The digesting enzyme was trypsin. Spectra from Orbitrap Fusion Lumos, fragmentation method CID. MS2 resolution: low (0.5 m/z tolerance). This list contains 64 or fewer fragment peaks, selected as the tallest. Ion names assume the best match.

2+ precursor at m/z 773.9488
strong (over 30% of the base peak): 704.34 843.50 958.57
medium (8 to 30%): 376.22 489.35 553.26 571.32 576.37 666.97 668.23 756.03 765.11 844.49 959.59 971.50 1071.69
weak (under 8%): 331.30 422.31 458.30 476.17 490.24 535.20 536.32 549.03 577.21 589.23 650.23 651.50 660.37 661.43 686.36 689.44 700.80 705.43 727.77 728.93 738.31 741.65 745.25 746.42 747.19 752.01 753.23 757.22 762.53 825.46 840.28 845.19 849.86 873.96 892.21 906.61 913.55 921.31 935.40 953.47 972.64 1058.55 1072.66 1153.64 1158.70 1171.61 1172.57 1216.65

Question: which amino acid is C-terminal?
It is lysine (K).

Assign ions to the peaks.
376.22 is y1 +K[TMT6plex] | 489.35 is y2 +I | 576.37 is y3 +S | 689.44 is y4 +L | 746.42 is y5 +G | 843.50 is y6 +P | 422.31 is y6²⁺ | 958.57 is y7 +D | 1071.69 is y8 +I | 1158.70 is y9 +S | 666.97 is y11²⁺ +SS | 476.17 is b5 | 589.23 is b6 +I | 704.34 is b7 +D | 971.50 is b10 +PGL | 1058.55 is b11 +S | 1171.61 is b12 +I | 825.46 is y6-H2O | 458.30 is b5-H2O | 571.32 is b6-H2O | 686.36 is b7-H2O | 953.47 is b10-H2O | 1153.64 is b12-H2O | 765.11 is precursor-H2O²⁺ | 577.21 is y3 M+1 | 705.43 is b7 M+1 | 844.49 is y6 M+1 | 959.59 is y7 M+1 | 972.64 is b10 M+1 | 1072.66 is y8 M+1 | 1172.57 is b12 M+1

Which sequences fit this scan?
LTSSSIDPGLSIK[TMT6plex] (prob. 0.99)

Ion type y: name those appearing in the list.
y1, y2, y3, y4, y5, y6, y7, y8, y9 and y11.

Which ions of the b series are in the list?
b5, b6, b7, b10, b11 and b12.